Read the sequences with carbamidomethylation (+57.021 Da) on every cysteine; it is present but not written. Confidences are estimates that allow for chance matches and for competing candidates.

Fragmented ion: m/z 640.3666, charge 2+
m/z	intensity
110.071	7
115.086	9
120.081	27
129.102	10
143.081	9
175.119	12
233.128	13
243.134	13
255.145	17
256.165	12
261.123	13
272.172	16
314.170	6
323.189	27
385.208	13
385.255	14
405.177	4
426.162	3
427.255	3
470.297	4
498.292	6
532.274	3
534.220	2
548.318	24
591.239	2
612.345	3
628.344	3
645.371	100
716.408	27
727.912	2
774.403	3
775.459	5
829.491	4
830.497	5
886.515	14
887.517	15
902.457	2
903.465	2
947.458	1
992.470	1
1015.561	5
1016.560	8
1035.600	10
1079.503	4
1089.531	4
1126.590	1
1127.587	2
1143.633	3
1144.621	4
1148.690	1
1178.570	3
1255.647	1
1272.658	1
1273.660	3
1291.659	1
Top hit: MIFLMDLLKR [90%]
Calculated mass: 1278.7192 Da
Protein match: DNA excision repair protein ERCC-6-like (ERCC6L, Q2NKX8)
Location: 462-471
Protein's organism: Homo sapiens
Neutral mass: 1278.719 Da
Matched peaks:
120.081,Imm-F
175.119,y1
775.459,y6
1035.600,y8
1148.690,y9

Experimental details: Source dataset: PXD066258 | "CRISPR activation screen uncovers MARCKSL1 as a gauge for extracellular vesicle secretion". The material is from Homo sapiens. Protein cleavage by trypsin. Acquired with HCD fragmentation.